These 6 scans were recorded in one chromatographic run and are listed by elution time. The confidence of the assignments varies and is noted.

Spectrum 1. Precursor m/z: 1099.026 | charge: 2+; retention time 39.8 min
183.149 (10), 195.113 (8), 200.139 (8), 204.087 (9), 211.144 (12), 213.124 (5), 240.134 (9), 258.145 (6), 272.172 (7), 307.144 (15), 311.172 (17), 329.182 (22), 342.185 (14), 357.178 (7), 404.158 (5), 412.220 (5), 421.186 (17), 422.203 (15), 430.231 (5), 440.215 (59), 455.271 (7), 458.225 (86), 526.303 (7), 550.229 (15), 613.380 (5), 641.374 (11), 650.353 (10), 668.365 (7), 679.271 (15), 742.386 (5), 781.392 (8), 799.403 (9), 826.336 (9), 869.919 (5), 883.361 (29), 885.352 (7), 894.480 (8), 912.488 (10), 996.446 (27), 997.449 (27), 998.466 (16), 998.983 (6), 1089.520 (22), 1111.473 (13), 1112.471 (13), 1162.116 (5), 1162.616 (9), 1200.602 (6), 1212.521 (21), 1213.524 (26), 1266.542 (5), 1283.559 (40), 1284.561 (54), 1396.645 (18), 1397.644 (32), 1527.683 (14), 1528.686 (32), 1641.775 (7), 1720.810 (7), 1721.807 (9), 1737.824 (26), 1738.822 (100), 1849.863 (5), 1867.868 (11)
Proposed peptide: EAKEPIMIATDLGFEENC(+57.02)K selected as M+2
Probability: 95%
Calculated mass: 2194.0286 Da
Ions assigned:
183.149 10 int(PI-CO)
195.113 8 ?
200.139 8 int(AK)
204.087 9 ?
211.144 12 int(PI)
213.124 5 ?
240.134 9 int(KE-H2O)
258.145 6 int(KE)
272.172 7 ?
307.144 15 y2
311.172 17 b3-H2O
329.182 22 b3
342.185 14 int(PIM)
357.178 7 ?
404.158 5 y3-NH3
412.220 5 ?
421.186 17 y3
422.203 15 ?
430.231 5 a4
440.215 59 b4-H2O
455.271 7 int(PIMI)
458.225 86 b4
526.303 7 int(PIMIA)
550.229 15 y4
613.380 5 ?
641.374 11 ?
650.353 10 b6-H2O
668.365 7 b6
679.271 15 y5
742.386 5 ?
781.392 8 b7-H2O
799.403 9 b7
826.336 9 y6
869.919 5 ?
883.361 29 y7
885.352 7 ?
894.480 8 b8-H2O
912.488 10 b8
996.446 27 y8
997.449 27 y8 13C
998.466 16 ?
998.983 6 ?
1089.520 22 ?
1111.473 13 y9
1112.471 13 y9 13C
1162.116 5 ?
1162.616 9 ?
1200.602 6 ?
1212.521 21 y10
1213.524 26 y10 13C
1266.542 5 y11-NH3
1283.559 40 y11
1284.561 54 y11 13C
1396.645 18 y12
1397.644 32 y12 13C
1527.683 14 y13
1528.686 32 y13 13C
1641.775 7 ?
1720.810 7 ?
1721.807 9 ?
1737.824 26 y15
1738.822 100 y15 13C
1849.863 5 ?
1867.868 11 ?

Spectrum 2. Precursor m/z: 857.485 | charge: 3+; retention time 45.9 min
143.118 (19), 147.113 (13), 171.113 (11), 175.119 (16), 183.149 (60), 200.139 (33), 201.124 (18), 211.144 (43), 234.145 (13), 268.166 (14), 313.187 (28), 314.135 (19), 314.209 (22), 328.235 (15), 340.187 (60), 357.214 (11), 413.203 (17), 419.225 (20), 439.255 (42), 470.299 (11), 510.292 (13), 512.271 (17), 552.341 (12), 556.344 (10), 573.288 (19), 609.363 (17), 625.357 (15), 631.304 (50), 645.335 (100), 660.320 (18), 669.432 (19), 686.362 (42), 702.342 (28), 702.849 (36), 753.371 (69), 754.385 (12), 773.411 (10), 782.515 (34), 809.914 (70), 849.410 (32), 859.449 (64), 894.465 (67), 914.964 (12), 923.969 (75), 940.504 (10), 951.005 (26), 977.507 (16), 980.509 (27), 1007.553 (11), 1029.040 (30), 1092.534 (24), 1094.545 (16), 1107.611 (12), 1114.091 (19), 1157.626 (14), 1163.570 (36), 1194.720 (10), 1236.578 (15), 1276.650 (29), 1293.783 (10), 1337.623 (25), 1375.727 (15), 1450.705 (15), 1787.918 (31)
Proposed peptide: AKGVSLLLPTDVVIADKFAPDANSK selected as M+1
Probability: 99%
Calculated mass: 2568.4163 Da
Ions assigned:
143.118 19 ?
147.113 13 y1
171.113 11 ?
175.119 16 ?
183.149 60 ?
200.139 33 b2
201.124 18 ?
211.144 43 ?
234.145 13 y2
268.166 14 ?
313.187 28 ?
314.135 19 int(PTD)
314.209 22 int(SLL)
328.235 15 ?
340.187 60 ?
357.214 11 int(GVSL)
413.203 17 int(PTDV)
419.225 20 y4
439.255 42 ?
470.299 11 ?
510.292 13 ?
512.271 17 int(PTDVV)
552.341 12 ?
556.344 10 b6
573.288 19 y11-H2O^2
609.363 17 ?
625.357 15 int(PTDVVI)
631.304 50 y6
645.335 100 ?
660.320 18 ?
669.432 19 b7
686.362 42 ?
702.342 28 y7
702.849 36 ?
753.371 69 ?
754.385 12 ?
773.411 10 ?
782.515 34 b8
809.914 70 ?
849.410 32 y8
859.449 64 ?
894.465 67 y17^2
914.964 12 ?
923.969 75 ?
940.504 10 ?
951.005 26 y18^2
977.507 16 y9
980.509 27 ?
1007.553 11 y19^2
1029.040 30 ?
1092.534 24 y10
1094.545 16 ?
1107.611 12 y21^2
1114.091 19 ?
1157.626 14 ?
1163.570 36 y11
1194.720 10 b12
1236.578 15 ?
1276.650 29 y12
1293.783 10 b13
1337.623 25 ?
1375.727 15 y13
1450.705 15 ?
1787.918 31 y17

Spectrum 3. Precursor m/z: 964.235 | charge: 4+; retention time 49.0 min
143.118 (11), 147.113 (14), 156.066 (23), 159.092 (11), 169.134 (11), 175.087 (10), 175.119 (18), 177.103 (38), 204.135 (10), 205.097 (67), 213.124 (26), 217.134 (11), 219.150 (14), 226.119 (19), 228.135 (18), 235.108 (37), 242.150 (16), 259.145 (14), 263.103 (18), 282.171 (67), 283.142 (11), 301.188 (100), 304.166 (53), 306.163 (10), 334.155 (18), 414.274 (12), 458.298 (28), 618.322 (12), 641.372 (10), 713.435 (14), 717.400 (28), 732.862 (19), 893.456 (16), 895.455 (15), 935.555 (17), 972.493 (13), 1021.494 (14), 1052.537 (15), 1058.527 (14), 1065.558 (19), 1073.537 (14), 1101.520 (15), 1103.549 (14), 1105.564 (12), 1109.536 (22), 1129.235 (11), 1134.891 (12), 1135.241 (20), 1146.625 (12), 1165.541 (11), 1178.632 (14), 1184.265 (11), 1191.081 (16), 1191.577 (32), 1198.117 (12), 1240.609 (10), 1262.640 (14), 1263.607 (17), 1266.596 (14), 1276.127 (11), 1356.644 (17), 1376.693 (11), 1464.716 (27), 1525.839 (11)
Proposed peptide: GFVFGTATSAYQVEGETHQDGRGPSIWDAFVKIPGK selected as M+1
Probability: 80%
Other possibilities: GFVFGTATSAYQ(+0.98)VEGETHQDGRGPSIWDAFVKIPGK (confidence 5%)
Ions assigned for the leading candidate:
143.118 11 ?
147.113 14 y1
156.066 23 ?
159.092 11 immonium W
169.134 11 ?
175.087 10 ?
175.119 18 ?
177.103 38 a2
204.135 10 y2
205.097 67 b2
213.124 26 ?
217.134 11 ?
219.150 14 ?
226.119 19 ?
228.135 18 ?
235.108 37 ?
242.150 16 ?
259.145 14 ?
263.103 18 ?
282.171 67 ?
283.142 11 ?
301.188 100 y3
304.166 53 b3
306.163 10 ?
334.155 18 ?
414.274 12 y4
458.298 28 ?
618.322 12 ?
641.372 10 ?
713.435 14 ?
717.400 28 ?
732.862 19 ?
893.456 16 ?
895.455 15 ?
935.555 17 ?
972.493 13 ?
1021.494 14 ?
1052.537 15 ?
1058.527 14 y29^3
1065.558 19 ?
1073.537 14 ?
1101.520 15 ?
1103.549 14 ?
1105.564 12 ?
1109.536 22 ?
1129.235 11 ?
1134.891 12 y32^3
1135.241 20 ?
1146.625 12 ?
1165.541 11 ?
1178.632 14 ?
1184.265 11 ?
1191.081 16 ?
1191.577 32 ?
1198.117 12 y22^2
1240.609 10 ?
1262.640 14 y23^2
1263.607 17 ?
1266.596 14 ?
1276.127 11 ?
1356.644 17 ?
1376.693 11 ?
1464.716 27 ?
1525.839 11 ?

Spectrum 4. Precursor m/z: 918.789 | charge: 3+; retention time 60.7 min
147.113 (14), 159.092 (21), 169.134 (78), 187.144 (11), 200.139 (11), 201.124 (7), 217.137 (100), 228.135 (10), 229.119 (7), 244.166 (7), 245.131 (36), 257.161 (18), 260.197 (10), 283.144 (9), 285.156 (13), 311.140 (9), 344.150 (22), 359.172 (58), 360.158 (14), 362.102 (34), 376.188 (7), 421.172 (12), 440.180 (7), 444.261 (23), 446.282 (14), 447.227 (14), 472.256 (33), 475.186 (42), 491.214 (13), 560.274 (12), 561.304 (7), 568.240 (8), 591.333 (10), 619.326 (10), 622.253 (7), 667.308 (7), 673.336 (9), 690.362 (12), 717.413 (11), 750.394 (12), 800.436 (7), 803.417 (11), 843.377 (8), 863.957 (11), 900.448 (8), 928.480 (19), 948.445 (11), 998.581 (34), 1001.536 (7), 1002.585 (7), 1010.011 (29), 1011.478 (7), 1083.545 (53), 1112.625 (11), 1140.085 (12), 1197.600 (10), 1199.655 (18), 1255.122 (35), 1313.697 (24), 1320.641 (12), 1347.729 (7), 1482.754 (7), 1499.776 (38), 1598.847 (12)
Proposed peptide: IMDDIFYEQVWNSNPALRDWLK selected as M+1
Probability: 99%
Calculated mass: 2752.3319 Da
Ions assigned:
147.113 14 y1
159.092 21 immonium W
169.134 78 ?
187.144 11 ?
200.139 11 int(QV-CO)
201.124 7 int(DI-CO)
217.137 100 a2
228.135 10 int(QV)
229.119 7 int(DI)
244.166 7 ?
245.131 36 b2
257.161 18 ?
260.197 10 y2
283.144 9 int(FY-CO)
285.156 13 ?
311.140 9 int(FY)
344.150 22 ?
359.172 58 ?
360.158 14 b3
362.102 34 int(MDD)
376.188 7 int(DIF)
421.172 12 int(YEQ)
440.180 7 int(FYE)
444.261 23 ?
446.282 14 ?
447.227 14 ?
472.256 33 ?
475.186 42 b4
491.214 13 int(DDIF)
560.274 12 ?
561.304 7 y4
568.240 8 int(FYEQ)
591.333 10 ?
619.326 10 ?
622.253 7 ?
667.308 7 ?
673.336 9 ?
690.362 12 ?
717.413 11 ?
750.394 12 y12^2
800.436 7 ?
803.417 11 ?
843.377 8 ?
863.957 11 y14^2
900.448 8 ?
928.480 19 y15^2
948.445 11 ?
998.581 34 y8
1001.536 7 ?
1002.585 7 ?
1010.011 29 y16^2
1011.478 7 ?
1083.545 53 y17^2
1112.625 11 y9
1140.085 12 y18^2
1197.600 10 y19^2
1199.655 18 y10
1255.122 35 y20^2
1313.697 24 y11
1320.641 12 y21^2
1347.729 7 ?
1482.754 7 y12-NH3
1499.776 38 y12
1598.847 12 y13

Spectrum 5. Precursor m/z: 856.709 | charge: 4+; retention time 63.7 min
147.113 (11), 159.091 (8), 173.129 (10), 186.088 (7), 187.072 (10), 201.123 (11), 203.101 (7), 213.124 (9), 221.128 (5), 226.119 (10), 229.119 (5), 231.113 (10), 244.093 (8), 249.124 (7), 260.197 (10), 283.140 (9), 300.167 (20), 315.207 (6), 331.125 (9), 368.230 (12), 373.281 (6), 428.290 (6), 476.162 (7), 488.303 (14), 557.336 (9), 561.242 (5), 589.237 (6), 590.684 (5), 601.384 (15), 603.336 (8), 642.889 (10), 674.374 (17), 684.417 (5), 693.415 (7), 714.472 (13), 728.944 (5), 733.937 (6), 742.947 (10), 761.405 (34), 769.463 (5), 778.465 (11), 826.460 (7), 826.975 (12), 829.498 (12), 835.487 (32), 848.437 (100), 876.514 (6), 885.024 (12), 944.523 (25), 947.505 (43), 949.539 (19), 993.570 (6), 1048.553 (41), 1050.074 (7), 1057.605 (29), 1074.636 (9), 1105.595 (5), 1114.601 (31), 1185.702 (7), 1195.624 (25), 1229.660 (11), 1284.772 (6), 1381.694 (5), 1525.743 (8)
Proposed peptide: RFALLLDDLKVTVANVESGGEFTVSSADDILK selected as M+1
Probability: 99%
Calculated mass: 3421.7981 Da
Species: Arabidopsis thaliana
Ions assigned:
147.113 11 y1
159.091 8 ?
173.129 10 int(VT-CO)
186.088 7 int(AN)
187.072 10 int(GE)
201.123 11 int(VT)
203.101 7 ?
213.124 9 ?
221.128 5 int(FT-CO)
226.119 10 ?
229.119 5 int(LD)
231.113 10 int(FT-H2O)
244.093 8 int(GGE)
249.124 7 int(FT)
260.197 10 y2
283.140 9 ?
300.167 20 ?
315.207 6 ?
331.125 9 int(ESGG)
368.230 12 ?
373.281 6 y3
428.290 6 int(KVTV)
476.162 7 ?
488.303 14 b4
557.336 9 ?
561.242 5 ?
589.237 6 ?
590.684 5 ?
601.384 15 b5
603.336 8 y5
642.889 10 b11^2
674.374 17 y6
684.417 5 ?
693.415 7 b12^2
714.472 13 b6
728.944 5 ?
733.937 6 b13-H2O^2
742.947 10 b13^2
761.405 34 y7
769.463 5 b14-H2O^2
778.465 11 b14^2
826.460 7 ?
826.975 12 b15-NH3^2
829.498 12 b7
835.487 32 b15^2
848.437 100 y8
876.514 6 b16-NH3^2
885.024 12 b16^2
944.523 25 b8
947.505 43 y9
949.539 19 b17^2
993.570 6 ?
1048.553 41 y10
1050.074 7 b20^2
1057.605 29 b9
1074.636 9 ?
1105.595 5 b21-H2O^2
1114.601 31 b21^2
1185.702 7 b10
1195.624 25 y11
1229.660 11 b23-H2O^2
1284.772 6 b11
1381.694 5 y13
1525.743 8 y15

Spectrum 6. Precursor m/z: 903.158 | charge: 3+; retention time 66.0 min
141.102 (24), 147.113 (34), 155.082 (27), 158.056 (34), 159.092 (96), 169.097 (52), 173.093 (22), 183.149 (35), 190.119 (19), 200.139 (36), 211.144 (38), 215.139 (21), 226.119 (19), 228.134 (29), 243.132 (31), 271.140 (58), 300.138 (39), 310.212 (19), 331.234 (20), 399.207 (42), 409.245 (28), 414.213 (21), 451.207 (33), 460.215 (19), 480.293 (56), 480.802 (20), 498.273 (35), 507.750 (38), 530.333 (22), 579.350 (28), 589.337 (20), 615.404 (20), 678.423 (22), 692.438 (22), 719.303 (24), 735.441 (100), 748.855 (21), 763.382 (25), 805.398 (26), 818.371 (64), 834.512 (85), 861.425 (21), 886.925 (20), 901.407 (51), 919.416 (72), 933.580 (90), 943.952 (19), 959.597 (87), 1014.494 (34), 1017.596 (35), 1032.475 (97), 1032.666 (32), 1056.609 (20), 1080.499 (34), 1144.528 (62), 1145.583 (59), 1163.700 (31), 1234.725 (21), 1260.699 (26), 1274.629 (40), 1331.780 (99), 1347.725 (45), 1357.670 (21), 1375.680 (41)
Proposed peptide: KETC(+57.02)EAVTIIETPAMVVVGVVAYVK selected as M+1
Probability: 99%
Calculated mass: 2705.4384 Da
Ions assigned:
141.102 24 int(PA-CO)
147.113 34 y1
155.082 27 ?
158.056 34 ?
159.092 96 ?
169.097 52 int(PA)
173.093 22 ?
183.149 35 ?
190.119 19 ?
200.139 36 ?
211.144 38 ?
215.139 21 int(TI)
226.119 19 ?
228.134 29 ?
243.132 31 ?
271.140 58 ?
300.138 39 int(PAM)
310.212 19 ?
331.234 20 ?
399.207 42 int(PAMV)
409.245 28 y3
414.213 21 ?
451.207 33 b8-H2O^2
460.215 19 b8^2
480.293 56 ?
480.802 20 ?
498.273 35 int(PAMVV)
507.750 38 b9-H2O^2
530.333 22 ?
579.350 28 y5
589.337 20 ?
615.404 20 ?
678.423 22 y6
692.438 22 ?
719.303 24 b6
735.441 100 y7
748.855 21 ?
763.382 25 b14-H2O^2
805.398 26 ?
818.371 64 b7
834.512 85 y8
861.425 21 ?
886.925 20 ?
901.407 51 b8-H2O
919.416 72 b8
933.580 90 y9
943.952 19 ?
959.597 87 ?
1014.494 34 b9-H2O
1017.596 35 ?
1032.475 97 ?
1032.666 32 ?
1056.609 20 ?
1080.499 34 ?
1144.528 62 ?
1145.583 59 b10
1163.700 31 y11
1234.725 21 y12
1260.699 26 ?
1274.629 40 b11
1331.780 99 y13
1347.725 45 ?
1357.670 21 b12-H2O
1375.680 41 b12

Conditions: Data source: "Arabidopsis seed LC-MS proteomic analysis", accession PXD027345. Taxonomy: Arabidopsis thaliana. Recorded for this sample: strain: Columbia-0; material: germinating seeds; genotype: wild type; extract: total protein, chloroform/methanol precipitation, tryptic digest. The protease used was trypsin. How were the spectra acquired? On Q Exactive HF, using HCD.